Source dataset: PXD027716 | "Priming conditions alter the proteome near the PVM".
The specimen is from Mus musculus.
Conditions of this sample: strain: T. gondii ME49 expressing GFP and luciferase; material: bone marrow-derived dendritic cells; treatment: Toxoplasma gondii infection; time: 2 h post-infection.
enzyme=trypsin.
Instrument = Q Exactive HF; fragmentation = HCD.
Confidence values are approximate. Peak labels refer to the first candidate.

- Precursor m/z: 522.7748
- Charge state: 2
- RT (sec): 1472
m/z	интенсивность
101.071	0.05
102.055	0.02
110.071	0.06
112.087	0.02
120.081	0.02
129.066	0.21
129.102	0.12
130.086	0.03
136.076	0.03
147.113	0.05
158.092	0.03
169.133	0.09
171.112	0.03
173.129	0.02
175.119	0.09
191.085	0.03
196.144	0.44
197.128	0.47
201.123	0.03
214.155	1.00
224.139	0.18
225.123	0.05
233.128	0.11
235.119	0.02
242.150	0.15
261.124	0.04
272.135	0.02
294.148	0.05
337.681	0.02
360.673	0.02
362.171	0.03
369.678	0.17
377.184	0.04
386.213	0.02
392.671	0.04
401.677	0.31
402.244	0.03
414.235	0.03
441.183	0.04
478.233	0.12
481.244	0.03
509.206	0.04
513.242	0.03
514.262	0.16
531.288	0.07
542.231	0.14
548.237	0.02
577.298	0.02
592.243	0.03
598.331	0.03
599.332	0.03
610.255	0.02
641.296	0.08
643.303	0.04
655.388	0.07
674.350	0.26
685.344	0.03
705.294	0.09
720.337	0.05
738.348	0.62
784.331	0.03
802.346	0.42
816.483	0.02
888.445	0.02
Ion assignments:
mz,ion
175.119,y1 +R
402.244,y4 +LGG
531.288,y5 +E
888.445,y8 +LED
514.262,b4
643.303,b5 +E
158.092,y1-NH3
272.135,y3-NH3
102.055,immonium E
112.087,immonium R-NH3
Proposed sequence: RLEDELGGR
Confidence in the match: very likely
Modifications: none
Chemical formula: C42H73N15O16
Monoisotopic mass: 1043.5360 Da
Bonds covered: 4 of 8
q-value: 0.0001
Source protein: Vacuolar protein sorting-associated protein 16 homolog (Vps16, Q920Q4)
Location: 682-690
Protein's organism: Mus musculus
Measured neutral mass: 1043.535 Da
Probably co-isolated: QIPYTM[Oxidation]M[Oxidation]K [z=2] - y1 147.113, b2 242.150, y2 294.148, y3 441.183, y4 542.231, y5 705.294, y6 802.346